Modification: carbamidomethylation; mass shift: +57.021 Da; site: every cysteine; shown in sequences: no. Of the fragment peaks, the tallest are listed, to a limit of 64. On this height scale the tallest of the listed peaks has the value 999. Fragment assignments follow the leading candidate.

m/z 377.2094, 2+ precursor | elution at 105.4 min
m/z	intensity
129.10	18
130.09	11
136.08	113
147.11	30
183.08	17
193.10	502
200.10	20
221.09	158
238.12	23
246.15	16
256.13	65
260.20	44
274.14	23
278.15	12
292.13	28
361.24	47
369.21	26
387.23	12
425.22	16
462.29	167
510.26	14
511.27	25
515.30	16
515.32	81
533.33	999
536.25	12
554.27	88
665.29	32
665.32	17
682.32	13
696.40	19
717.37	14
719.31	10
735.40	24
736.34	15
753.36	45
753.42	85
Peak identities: y1-H2O at 129.10, y1-NH3 at 130.09, imm(Y) at 136.08, y1 at 147.11, a2 at 193.10, b2 at 221.09, internal ATT-H2O at 256.13, y2 at 260.20, internal ATT at 274.14, b3 at 292.13, y3 at 361.24, internal ATTL at 387.23, y4 at 462.29, y5-H2O at 515.32, y5 at 533.33, y6 at 696.40, precursor at 753.42
Interpretation: GYATTLK [toss-up]; else GYATTIK [toss-up]
Leucine and isoleucine cannot be told apart here.
Precursor neutral mass: 752.404 Da

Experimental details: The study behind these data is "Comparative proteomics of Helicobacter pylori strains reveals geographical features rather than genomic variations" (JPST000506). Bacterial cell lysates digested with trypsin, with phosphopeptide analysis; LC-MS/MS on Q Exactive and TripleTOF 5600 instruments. The sample: organism: Helicobacter pylori. Digestion was done with trypsin.